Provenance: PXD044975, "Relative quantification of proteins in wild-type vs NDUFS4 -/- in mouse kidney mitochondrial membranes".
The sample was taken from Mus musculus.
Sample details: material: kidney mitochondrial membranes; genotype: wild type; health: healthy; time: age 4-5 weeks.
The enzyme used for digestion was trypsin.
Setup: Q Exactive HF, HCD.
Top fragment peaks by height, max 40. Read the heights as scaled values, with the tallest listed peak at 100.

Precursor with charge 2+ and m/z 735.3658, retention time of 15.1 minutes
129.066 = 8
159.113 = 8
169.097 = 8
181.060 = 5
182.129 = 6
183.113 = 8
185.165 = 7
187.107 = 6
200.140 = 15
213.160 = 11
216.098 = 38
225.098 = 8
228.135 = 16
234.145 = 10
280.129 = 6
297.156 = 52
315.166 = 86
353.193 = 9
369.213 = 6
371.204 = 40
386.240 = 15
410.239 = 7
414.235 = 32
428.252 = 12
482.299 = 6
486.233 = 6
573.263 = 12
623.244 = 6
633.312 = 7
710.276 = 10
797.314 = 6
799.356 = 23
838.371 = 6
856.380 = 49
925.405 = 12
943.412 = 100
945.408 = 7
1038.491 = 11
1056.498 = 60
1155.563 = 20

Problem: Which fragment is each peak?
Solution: 234.145 = y2 +SK, 371.204 = y3 +H, 486.233 = y4 +D, 573.263 = y5 +S, 799.356 = y7 +PE, 856.380 = y8 +G, 943.412 = y9 +S, 1056.498 = y10 +L, 1155.563 = y11 +V, 187.107 = b2 +VS, 315.166 = b3 +Q, 414.235 = b4 +V, 353.193 = y3-H2O, 838.371 = y8-H2O, 925.405 = y9-H2O, 1038.491 = y10-H2O, 633.312 = y12-H2O++, 169.097 = b2-H2O, 297.156 = b3-H2O, 159.113 = a2, 386.240 = a4, 185.165 = int VL-CO, 200.140 = int QV-CO, 213.160 = int VL, 216.098 = int SQ, 225.098 = int HS, 228.135 = int QV, 428.252 = int SQVL

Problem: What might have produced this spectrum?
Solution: VSQVLSGPESDHSK (0.99)

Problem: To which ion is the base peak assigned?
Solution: The ion at m/z 943.412 is y9, corresponding to the last 9 residues (SGPESDHSK), charge 1+.

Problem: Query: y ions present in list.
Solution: y2, y3, y4, y5, y7, y8, y9, y10 and y11.